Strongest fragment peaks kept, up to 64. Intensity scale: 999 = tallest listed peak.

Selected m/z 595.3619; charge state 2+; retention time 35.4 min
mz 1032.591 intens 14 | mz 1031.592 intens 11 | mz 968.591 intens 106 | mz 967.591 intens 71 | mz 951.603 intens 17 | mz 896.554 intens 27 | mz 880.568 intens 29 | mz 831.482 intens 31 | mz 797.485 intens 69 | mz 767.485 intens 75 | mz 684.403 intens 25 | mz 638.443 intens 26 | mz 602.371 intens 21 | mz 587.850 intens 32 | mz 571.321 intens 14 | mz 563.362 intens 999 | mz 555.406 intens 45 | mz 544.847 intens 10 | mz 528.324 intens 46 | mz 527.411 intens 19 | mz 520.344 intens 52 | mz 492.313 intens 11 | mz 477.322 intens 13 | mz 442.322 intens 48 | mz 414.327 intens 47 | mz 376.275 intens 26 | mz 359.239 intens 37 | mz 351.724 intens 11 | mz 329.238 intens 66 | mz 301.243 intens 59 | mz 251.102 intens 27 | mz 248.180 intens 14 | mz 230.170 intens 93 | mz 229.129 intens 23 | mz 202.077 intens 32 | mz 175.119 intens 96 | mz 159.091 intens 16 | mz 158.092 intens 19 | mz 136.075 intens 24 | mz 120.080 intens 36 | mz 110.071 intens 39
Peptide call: [+229.1629]-VILM[+15.9949]ELAR
ID confidence: very strong, 99%
Modifications: a TMT 6/10/11-plex tag on the N-terminus and oxidation on M4 | Elemental formula: C50[13C]4H97N12[15N]O14S | Error: -0.9 ppm | Explained intensity: 74% | Bonds covered: 5 of 7 | Observed mass: 1188.709 Da
Explained peaks:
mz 1032.591 intens 14 unknown | mz 1031.592 intens 11 unknown | mz 968.591 intens 106 unknown | mz 967.591 intens 71 unknown | mz 951.603 intens 17 b7-CH4SO | mz 896.554 intens 27 unknown | mz 880.568 intens 29 b6-CH4SO | mz 831.482 intens 31 b5 | mz 797.485 intens 69 y7-CH4SO | mz 767.485 intens 75 b5-CH4SO | mz 684.403 intens 25 y6-CH4SO | mz 638.443 intens 26 b4-CH4SO | mz 602.371 intens 21 unknown | mz 587.850 intens 32 unknown | mz 571.321 intens 14 y5-CH4SO | mz 563.362 intens 999 prec-CH4SO^2 | mz 555.406 intens 45 b3 | mz 544.847 intens 10 unknown | mz 528.324 intens 46 unknown | mz 527.411 intens 19 a3 | mz 520.344 intens 52 unknown | mz 492.313 intens 11 unknown | mz 477.322 intens 13 unknown | mz 442.322 intens 48 b2 | mz 414.327 intens 47 a2 | mz 376.275 intens 26 unknown | mz 359.239 intens 37 y3 | mz 351.724 intens 11 unknown | mz 329.238 intens 66 b1 | mz 301.243 intens 59 a1 | mz 251.102 intens 27 unknown | mz 248.180 intens 14 unknown | mz 230.170 intens 93 whole tag | mz 229.129 intens 23 y2-NH3 | mz 202.077 intens 32 unknown | mz 175.119 intens 96 y1 | mz 159.091 intens 16 unknown | mz 158.092 intens 19 y1-NH3 | mz 136.075 intens 24 unknown | mz 120.080 intens 36 unknown | mz 110.071 intens 39 unknown

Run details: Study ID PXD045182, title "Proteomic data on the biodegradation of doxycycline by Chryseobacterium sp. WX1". The sample is from Chryseobacterium sp. P567. Experimental condition: strain: WX1; material: cells; time: 24 h; medium: doxycycline degradation medium. Proteins were subjected to digestion with trypsin. MS instrument: Orbitrap Exploris 480 | fragmentation: HCD.